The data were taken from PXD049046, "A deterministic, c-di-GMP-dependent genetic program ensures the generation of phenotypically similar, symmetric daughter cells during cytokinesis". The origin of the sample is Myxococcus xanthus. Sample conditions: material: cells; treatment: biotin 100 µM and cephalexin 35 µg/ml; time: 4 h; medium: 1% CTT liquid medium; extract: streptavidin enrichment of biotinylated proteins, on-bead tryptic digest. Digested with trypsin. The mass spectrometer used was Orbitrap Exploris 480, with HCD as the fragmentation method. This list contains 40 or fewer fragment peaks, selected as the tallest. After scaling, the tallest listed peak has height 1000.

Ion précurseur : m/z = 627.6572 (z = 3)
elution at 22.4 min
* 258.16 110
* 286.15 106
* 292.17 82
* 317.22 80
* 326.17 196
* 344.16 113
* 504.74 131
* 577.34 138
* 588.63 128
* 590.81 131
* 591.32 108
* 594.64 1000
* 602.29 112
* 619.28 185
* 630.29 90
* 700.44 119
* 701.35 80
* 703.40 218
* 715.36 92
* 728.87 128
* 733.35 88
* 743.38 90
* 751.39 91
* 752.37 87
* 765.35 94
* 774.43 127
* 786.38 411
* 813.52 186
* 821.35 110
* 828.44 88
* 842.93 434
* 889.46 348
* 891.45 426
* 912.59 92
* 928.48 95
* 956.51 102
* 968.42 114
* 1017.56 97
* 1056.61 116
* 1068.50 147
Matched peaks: 317.22 -> y3, 703.40 -> y7, 774.43 -> y8, 889.46 -> y9, 1017.56 -> y10, 590.81 -> y11²⁺, 728.87 -> y13²⁺, 786.38 -> y14²⁺, 842.93 -> y15²⁺, 891.45 -> y16²⁺, 594.64 -> y16³⁺, 701.35 -> b6, 733.35 -> b13²⁺, 326.17 -> int. PLD, 765.35 -> int. PLDFEY
Matches:
#1 VPLDFEYKDAGTEVVAK, probability 99%
Modified residues: none
Calculated mass: 1879.9567 Da
Error: -3.7 ppm
Intensity explained: 58%
Precursor neutral mass: 1879.950 Da
Order not fixed by the main ion series: F5-E6, G11-E13, V15-K17